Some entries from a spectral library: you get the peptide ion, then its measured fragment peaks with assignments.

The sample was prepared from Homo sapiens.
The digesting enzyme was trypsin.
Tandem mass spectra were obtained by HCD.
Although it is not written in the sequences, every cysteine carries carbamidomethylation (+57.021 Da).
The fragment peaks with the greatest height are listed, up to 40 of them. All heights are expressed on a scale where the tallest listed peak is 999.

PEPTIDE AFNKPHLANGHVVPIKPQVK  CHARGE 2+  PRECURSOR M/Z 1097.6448
129.103 ... 126 (y1-H2O+)
191.120 ... 68 (a2+)
219.114 ... 74 (b2+)
226.120 ... 302 (internal-PQ)
235.120 ... 60 (internal-PH)
243.147 ... 132 (internal-NK)
246.182 ... 57 (y2+)
325.189 ... 126 (internal-PQV)
333.158 ... 68 (b3+)
339.241 ... 59 (internal-PIK)
453.285 ... 72 (y4-H2O+)
471.296 ... 999 (y4+)
599.390 ... 157 (y5+)
663.424 ... 132 (internal-PIKPQV)
695.368 ... 58 (b6+)
808.455 ... 125 (b7+)
809.535 ... 576 (y7+)
867.518 ... 246 (y16++)
879.490 ... 76 (b8+)
908.602 ... 125 (y8+)
925.510 ... 107
931.565 ... 75 (y17++)
975.058 ... 53 (b18++)
993.535 ... 54 (b9+)
1024.589 ... 118 (b19++)
1025.087 ... 200 (b19++ isotope)
1033.592 ... 63
1088.635 ... 109 (prec-H2O++)
1089.136 ... 313 (prec-NH3++)
1187.631 ... 83 (b11+)
1188.619 ... 47
1201.753 ... 61 (y11+)
1286.689 ... 158 (b12+)
1315.800 ... 82 (y12+)
1357.760 ... 45 (a13+)
1368.737 ... 49 (b13-NH3+)
1385.753 ... 512 (b13+)
1595.885 ... 93 (b15+)
1723.993 ... 233 (b16+)
1734.032 ... 202 (y16+)
Probability: 99%

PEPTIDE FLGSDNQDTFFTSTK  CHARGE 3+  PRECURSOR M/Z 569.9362
101.071 ... 106 (imm Q)
102.056 ... 148
104.053 ... 194
120.081 ... 999 (imm F)
129.066 ... 115
129.103 ... 153 (y1-H2O+)
130.086 ... 49 (y1-NH3+)
136.076 ... 405
143.118 ... 93
147.113 ... 151 (y1+)
150.059 ... 154
173.128 ... 122
175.089 ... 96
175.119 ... 220
185.165 ... 83
187.108 ... 153
201.124 ... 100
233.165 ... 342 (a2+)
248.161 ... 48 (y2+)
261.160 ... 126 (b2+)
283.145 ... 215
318.112 ... 51
335.191 ... 95 (y3+)
436.239 ... 97 (y4+)
456.292 ... 76
492.881 ... 167
521.246 ... 128
533.886 ... 291
551.896 ... 287
583.308 ... 201 (y5+)
588.714 ... 49
620.315 ... 142
716.379 ... 49
730.380 ... 161 (y6+)
806.412 ... 49
827.455 ... 78
828.460 ... 101
831.422 ... 105 (y7+)
938.453 ... 104
946.446 ... 50 (y8+)
Probability: 99%

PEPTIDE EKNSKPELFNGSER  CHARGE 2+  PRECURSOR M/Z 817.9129
129.103 ... 111
175.119 ... 26 (y1+)
216.099 ... 59
240.135 ... 83 (b2-H2O+)
327.168 ... 92
346.209 ... 29
355.070 ... 51
372.189 ... 81 (b3+)
441.212 ... 25 (b4-H2O+)
459.225 ... 27 (b4+)
530.223 ... 26
569.306 ... 90 (b5-H2O+)
587.315 ... 162 (b5+)
689.344 ... 100 (y12++)
709.332 ... 27 (y6+)
722.866 ... 39
749.864 ... 25
753.380 ... 78 (y13++)
753.535 ... 56
753.702 ... 85
753.871 ... 127
761.043 ... 51
761.212 ... 84
761.373 ... 68
778.179 ... 24
799.897 ... 24
800.391 ... 28
808.909 ... 294 (prec-H2O++)
809.408 ... 328 (prec-NH3++)
810.398 ... 26
822.424 ... 46 (y7+)
886.465 ... 303
951.459 ... 30 (y8+)
1017.495 ... 24
1048.510 ... 999 (y9+)
1104.542 ... 105
1175.575 ... 64
1176.594 ... 88 (y10+)
1263.638 ... 55 (y11+)
1264.626 ... 24
Probability: 99%